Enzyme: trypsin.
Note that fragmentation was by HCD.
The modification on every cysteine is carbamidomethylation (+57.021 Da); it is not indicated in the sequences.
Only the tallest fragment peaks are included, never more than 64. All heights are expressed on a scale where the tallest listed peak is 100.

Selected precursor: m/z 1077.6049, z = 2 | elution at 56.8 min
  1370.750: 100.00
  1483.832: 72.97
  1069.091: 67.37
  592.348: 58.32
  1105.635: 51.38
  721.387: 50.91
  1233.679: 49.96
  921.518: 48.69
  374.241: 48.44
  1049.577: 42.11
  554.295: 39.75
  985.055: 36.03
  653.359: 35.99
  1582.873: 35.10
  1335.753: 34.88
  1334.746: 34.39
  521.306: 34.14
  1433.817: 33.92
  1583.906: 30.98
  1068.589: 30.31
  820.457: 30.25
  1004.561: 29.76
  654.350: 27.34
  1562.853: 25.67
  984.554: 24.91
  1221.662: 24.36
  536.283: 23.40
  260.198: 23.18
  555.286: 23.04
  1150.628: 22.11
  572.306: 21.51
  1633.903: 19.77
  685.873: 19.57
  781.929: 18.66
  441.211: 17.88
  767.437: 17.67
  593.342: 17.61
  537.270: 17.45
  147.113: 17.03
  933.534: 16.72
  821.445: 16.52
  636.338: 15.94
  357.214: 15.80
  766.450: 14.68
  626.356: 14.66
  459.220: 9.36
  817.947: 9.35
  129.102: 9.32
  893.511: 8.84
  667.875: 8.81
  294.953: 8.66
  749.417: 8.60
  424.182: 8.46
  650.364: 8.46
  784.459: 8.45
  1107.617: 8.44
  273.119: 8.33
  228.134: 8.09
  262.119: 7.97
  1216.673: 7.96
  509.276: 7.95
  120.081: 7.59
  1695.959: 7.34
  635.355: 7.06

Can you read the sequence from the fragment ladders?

Precursor (2+) at m/z 1077.6049: neutral mass 2153.195 Da.

y ladder as read from the C-terminus, with water plus a proton (19.018) as the base:
y1 147.113: +128.095 = K
y2 260.198: +113.085 = L/I
y3 374.241: +114.043 = N
y4 521.306: +147.065 = F
y5 592.348: +71.042 = A
y6 721.387: +129.039 = E
y7 820.457: +99.070 = V
y8 933.534: +113.077 = L/I
y10 1105.635: +172.101 = perhaps A + T (order unknown)
y11 1233.679: +128.044 = Q
y12 1370.750: +137.071 = H
y13 1483.832: +113.082 = L/I
Mass difference, last y ion to MH+: 670.37 = residues left unassigned

The b ladder begins at 1.007 (a proton) and is read from the N-terminus:
b(n) 459.220: +458.213 = residues left unassigned
b(n) 572.306: +113.086 = L/I
b(n) 784.459: +212.153 = perhaps L/I + V (order unknown)
b(n) 921.518: +137.059 = H
b(n) 1049.577: +128.059 = Q
b(n) 1150.628: +101.051 = T
b(n) 1221.662: +71.034 = A
b(n) 1334.746: +113.084 = L/I
b(n) 1433.817: +99.071 = V
b(n) 1562.853: +129.036 = E
b(n) 1633.903: +71.050 = A

Given the precursor mass, the b ion at 572.306 and the y ion at 1483.832 break bonds that are 99.07 apart: V

These steps get as far as <gap 458.213>LVLHQTALVEAFNLK, leaving the gaps open. I and L are not distinguished.

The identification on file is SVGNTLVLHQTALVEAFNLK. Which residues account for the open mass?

458.213 = SVGNT (calculated 458.213)
Calculated mass 2153.184 Da; observed 2153.195 Da.

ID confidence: 99%
Fragment annotation: 1370.750 -> y12; 1483.832 -> y13; 1069.091 -> precursor-17^2; 592.348 -> y5; 1105.635 -> y10; 721.387 -> y6; 1233.679 -> y11; 921.518 -> b9; 374.241 -> y3; 1049.577 -> b10; 554.295 -> b6-18; 985.055 -> y18^2 isotope; 653.359 -> b7-18; 1335.753 -> b13 isotope; 1334.746 -> b13; 521.306 -> y4; 1433.817 -> b14; 1068.589 -> precursor-18^2; 820.457 -> y7; 654.350 -> b7-17; 1562.853 -> b15; 984.554 -> y18^2; 1221.662 -> b12; 260.198 -> y2; 555.286 -> b6-17; 1150.628 -> b11; 572.306 -> b6; 1633.903 -> b16; 685.873 -> y12^2; 781.929 -> b15^2; 441.211 -> b5-18; 767.437 -> b8-17; 147.113 -> y1; 933.534 -> y8; 357.214 -> y3-17; 766.450 -> b8-18; 459.220 -> b5; 129.102 -> y1-18; 667.875 -> b13^2; 784.459 -> b8; 273.119 -> internal GNT; 228.134 -> internal NL; 262.119 -> internal FN; 1216.673 -> y11-17; 120.081 -> Imm-F; 1695.959 -> y15